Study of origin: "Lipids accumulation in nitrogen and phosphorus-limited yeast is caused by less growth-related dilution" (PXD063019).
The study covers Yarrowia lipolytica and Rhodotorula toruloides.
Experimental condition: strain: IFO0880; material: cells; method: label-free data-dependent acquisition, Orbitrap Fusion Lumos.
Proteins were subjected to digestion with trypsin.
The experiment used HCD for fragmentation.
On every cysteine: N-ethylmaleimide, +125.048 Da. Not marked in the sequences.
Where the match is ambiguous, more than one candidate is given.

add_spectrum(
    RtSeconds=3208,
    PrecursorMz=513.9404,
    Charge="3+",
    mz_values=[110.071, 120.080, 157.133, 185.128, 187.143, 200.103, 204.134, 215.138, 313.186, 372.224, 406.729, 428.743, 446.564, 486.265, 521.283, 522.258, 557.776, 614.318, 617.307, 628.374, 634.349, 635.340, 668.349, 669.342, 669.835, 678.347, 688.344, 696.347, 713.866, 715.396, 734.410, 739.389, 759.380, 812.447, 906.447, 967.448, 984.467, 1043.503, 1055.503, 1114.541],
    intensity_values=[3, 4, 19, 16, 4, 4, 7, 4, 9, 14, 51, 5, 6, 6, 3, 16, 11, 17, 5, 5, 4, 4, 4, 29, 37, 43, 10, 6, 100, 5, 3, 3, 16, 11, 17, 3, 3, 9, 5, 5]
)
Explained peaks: 110.071 is imm H, 120.080 is imm F, 157.133 is a2, 185.128 is b2, 200.103 is AQ internal, 204.134 is y2, 313.186 is b3, 372.224 is y4, 486.265 is y5, 522.258 is y10(2+), 557.776 is y11(2+), 614.318 is y12(2+), 617.307 is y6, 669.835 is y13-NH3(2+), 678.347 is y13(2+), 688.344 is y7, 713.866 is y14(2+), 759.380 is y8, 906.447 is y9, 1043.503 is y10, 1114.541 is y11
Hits:
1) IAQLAHFAAMNPAGK (0.99)
Calculated monoisotopic mass: 1538.8028 Da
Precursor mass error: -2.2 ppm
Explained intensity: 70%
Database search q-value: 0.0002
Neutral mass: 1538.799 Da
Order not shown by the fragments: P12-A13, G14-K15